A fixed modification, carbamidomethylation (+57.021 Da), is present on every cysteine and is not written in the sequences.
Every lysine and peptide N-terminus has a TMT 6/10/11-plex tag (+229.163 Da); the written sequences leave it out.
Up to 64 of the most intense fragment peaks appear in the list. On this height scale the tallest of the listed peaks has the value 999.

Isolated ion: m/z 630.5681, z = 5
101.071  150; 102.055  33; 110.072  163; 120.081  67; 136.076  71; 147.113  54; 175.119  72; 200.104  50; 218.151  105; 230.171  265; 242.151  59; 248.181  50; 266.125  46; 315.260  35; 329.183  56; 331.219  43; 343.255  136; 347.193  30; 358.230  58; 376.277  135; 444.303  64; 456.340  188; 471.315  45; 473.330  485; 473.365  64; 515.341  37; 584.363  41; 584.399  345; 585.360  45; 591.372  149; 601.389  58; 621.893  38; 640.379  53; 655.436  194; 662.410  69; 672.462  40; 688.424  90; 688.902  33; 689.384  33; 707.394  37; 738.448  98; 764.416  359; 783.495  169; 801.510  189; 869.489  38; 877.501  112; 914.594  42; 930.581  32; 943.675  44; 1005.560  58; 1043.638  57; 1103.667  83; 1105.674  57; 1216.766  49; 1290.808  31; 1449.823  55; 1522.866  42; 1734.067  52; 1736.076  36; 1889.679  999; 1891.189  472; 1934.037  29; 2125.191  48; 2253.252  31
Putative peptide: LLQAQLQAQKEELQSLMHQPK
Confidence: near certain
Modified residues: only the fixed ones
Theoretical neutral mass: 3147.8047 Da
Share of listed intensity explained: 38%
Bond coverage: 12 of 20
Precursor neutral mass: 3147.804 Da
Interpreted peaks:
101.071,imm Q
102.055,imm E
110.072,imm H
230.171,cleaved tag
315.260,a1
329.183,int. LQS
343.255,b1
376.277,y1
456.340,b2
473.330,y2
584.363,y3-NH3
584.399,b3
601.389,y3
655.436,b4
738.448,y4
783.495,b5
869.489,y5
2125.191,y14
2253.252,y15

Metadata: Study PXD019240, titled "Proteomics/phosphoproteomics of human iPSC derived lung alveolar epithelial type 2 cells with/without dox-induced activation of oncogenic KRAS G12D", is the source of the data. In terms of species, the sample is from Homo sapiens. Recorded for this sample: strain: iPSC line with NKX2-1 GFP and SFTPC tdTomato reporters; material: iPSC-derived alveolar epithelial type 2 cells; genotype: doxycycline-inducible KRAS G12D in AAVS1; extract: whole proteome; tmt mix: doxycycline vs vehicle. Proteolytic enzyme: trypsin. The experiment used Q Exactive HF-X as its mass spectrometer. Charge deconvolution was applied to those fragments whose charge was readable.